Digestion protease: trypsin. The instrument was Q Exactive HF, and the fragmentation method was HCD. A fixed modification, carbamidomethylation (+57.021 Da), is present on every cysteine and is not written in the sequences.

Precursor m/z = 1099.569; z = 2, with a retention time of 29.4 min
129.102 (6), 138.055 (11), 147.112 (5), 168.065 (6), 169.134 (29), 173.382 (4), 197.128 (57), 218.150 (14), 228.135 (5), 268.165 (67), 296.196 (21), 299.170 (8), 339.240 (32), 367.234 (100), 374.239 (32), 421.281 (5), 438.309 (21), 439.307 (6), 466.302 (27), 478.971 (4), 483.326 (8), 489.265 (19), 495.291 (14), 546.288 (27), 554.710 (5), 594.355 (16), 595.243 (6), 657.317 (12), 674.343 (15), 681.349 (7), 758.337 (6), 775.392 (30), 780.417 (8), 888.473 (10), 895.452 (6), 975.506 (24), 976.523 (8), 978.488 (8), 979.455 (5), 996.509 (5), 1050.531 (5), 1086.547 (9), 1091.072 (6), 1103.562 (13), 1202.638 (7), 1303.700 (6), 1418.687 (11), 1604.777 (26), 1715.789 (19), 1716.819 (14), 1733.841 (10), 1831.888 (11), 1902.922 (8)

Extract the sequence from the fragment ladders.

Precursor neutral mass is 2197.123 Da (m/z 1099.569, charge state 2+).

y ions read from the C-terminal end; the starting point is water plus a proton (19.018):
y1 147.112: +128.094 = K
y2 218.150: +71.038 = A
y? 374.239: +156.089 = a gap consistent with R, or G + V
y? 489.265: +115.026 = D
y? 546.288: +57.023 = G
y? 674.343: +128.055 = Q
y? 775.392: +101.049 = T
y? 888.473: +113.081 = L/I
y? 975.506: +87.033 = S
y? 1103.562: +128.056 = Q
y? 1202.638: +99.076 = V
y? 1303.700: +101.062 = T
y? 1604.777: +301.077 = a gap, left open
y? 1831.888: +227.111 = a gap consistent with L/I + N, or Q + V
y? 1902.922: +71.034 = A
Step from the final y ion to the whole peptide (MH+): 295.21 = a gap, left open

For the b series, read from the N-terminus and start from a proton (1.007):
b2 197.128: +196.121 = a gap consistent with P + V
b3 296.196: +99.068 = V
b4 367.234: +71.038 = A
b5 466.302: +99.068 = V
b6 594.355: +128.053 = Q
b? 780.417: +186.062 = a gap consistent with W, or A + D, or E + G
b? 895.452: +115.035 = D
b? 996.509: +101.057 = T

Result: <gap 196.121>VAVQ<gap 186.062>DTVQSLTQGD<gap 156.089>AK, incomplete where a mass is shown. Each L may be isoleucine.

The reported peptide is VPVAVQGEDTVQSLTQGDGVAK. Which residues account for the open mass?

- VP: calculated 196.121, observed 196.121
- GE: calculated 186.064, observed 186.062
- GV: calculated 156.090, observed 156.089
The peptide's calculated mass is 2197.123 Da.

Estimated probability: 99%
Matched peaks:
129.102: y1-H2O
147.112: y1
169.134: a2
197.128: b2
218.150: y2
228.135: internal VQ
268.165: internal PVA
296.196: b3
299.170: internal AVQ
339.240: a4
367.234: b4
374.239: y4
438.309: a5
466.302: b5
489.265: y5
495.291: internal PVAVQ
546.288: y6
594.355: b6
657.317: y7-NH3
674.343: y7
775.392: y8
780.417: b8
888.473: y9
895.452: b9
975.506: y10
978.488: b10-H2O
996.509: b10
1086.547: y11-NH3
1103.562: y11
1202.638: y12
1303.700: y13
1604.777: y16
1715.789: y17-NH3
1831.888: y18
1902.922: y19